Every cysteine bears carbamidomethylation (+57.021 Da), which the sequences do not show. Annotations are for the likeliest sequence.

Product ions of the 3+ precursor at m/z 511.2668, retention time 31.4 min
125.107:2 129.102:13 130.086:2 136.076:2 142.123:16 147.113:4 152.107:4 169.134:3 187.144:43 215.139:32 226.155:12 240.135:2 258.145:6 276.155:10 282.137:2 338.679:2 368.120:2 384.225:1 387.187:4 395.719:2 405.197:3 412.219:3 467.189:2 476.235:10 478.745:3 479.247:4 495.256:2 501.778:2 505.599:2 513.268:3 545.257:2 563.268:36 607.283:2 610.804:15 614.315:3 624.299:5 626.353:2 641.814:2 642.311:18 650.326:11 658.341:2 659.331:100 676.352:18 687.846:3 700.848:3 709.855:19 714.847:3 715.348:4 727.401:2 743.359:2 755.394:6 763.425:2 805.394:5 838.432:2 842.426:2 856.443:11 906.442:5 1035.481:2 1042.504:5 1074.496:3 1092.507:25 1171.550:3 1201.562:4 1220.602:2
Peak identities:
y(1): 147.11
y(2): 276.16
y(3): 405.20
y(4): 476.24
y(5): 563.27
y(5)^2: 282.14
y(6): 676.35
y(6)^2: 338.68
y(7): 805.39
y(8): 906.44
y(9): 1035.48
y(10): 1092.51
y(11): 1220.60
y(11)^2: 610.80
y(12)^2: 659.33
y(13)^2: 709.86
b(2): 215.14
b(6): 626.35
b(7): 727.40
b(8): 856.44
y(1)-H2O: 129.10
y(1)-NH3: 130.09
y(2)-H2O: 258.15
y(3)-H2O: 387.19
y(5)-H2O: 545.26
y(6)-H2O: 658.34
y(10)-H2O: 1074.50
y(12)-H2O^2: 650.33
y(13)-H2O^2: 700.85
b(8)-H2O: 838.43
a(2): 187.14
int PK: 226.16
int TPKG: 384.23
int PKGE: 412.22
int PKGET: 513.27
int PKGETE: 642.31
Likeliest peptide: ITPKGETELSAEEK
Match confidence: 0.99
Mass error: +0.6 ppm
Share of listed intensity explained: 83%
Taxon: Dehalococcoides mccartyi
Measured neutral mass: 1530.779 Da
Residues whose order the peaks leave open: none

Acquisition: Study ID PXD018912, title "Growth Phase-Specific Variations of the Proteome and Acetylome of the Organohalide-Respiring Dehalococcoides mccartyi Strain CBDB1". Source organism: Dehalococcoides mccartyi CBDB1. Digestion protease: trypsin.